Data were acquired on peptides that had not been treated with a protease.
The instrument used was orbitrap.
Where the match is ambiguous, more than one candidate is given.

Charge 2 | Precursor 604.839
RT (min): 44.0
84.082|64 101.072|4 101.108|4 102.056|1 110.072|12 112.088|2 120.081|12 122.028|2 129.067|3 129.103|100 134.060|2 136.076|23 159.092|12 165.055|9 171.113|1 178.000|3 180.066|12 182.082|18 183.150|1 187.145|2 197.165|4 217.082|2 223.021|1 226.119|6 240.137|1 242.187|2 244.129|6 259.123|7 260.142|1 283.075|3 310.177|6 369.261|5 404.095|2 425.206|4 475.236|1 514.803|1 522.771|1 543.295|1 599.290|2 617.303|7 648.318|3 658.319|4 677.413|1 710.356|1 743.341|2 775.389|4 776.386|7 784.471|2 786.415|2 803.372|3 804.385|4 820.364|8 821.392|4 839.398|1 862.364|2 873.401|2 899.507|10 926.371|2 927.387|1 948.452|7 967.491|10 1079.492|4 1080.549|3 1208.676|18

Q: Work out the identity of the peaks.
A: 182.082 (y1) | 310.177 (y2) | 425.206 (y3) | 710.356 (y5) | 839.398 (y6) | 967.491 (y7) | 242.187 (b2) | 784.471 (b6) | 899.507 (b7) | 821.392 (y6-H2O) | 101.108 (a1) | 1208.676 (p) | 543.295 (internal KEWV) | 84.082 (K-NH3 immonium) | 102.056 (E immonium) | 136.076 (Y immonium) | 159.092 (W immonium)

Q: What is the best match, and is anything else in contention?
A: KIKEWVDKY
Certainty: very high, 99%
Other possibilities: none found

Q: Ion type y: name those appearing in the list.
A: y1, y2, y3, y5, y6 and y7.

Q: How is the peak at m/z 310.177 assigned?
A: It is y2 at m/z 310.177: the last 2 residues (KY), charge 1+.

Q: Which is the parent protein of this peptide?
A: Obg-like ATPase 1 (OLA1, Q9NTK5), residues 246 to 254.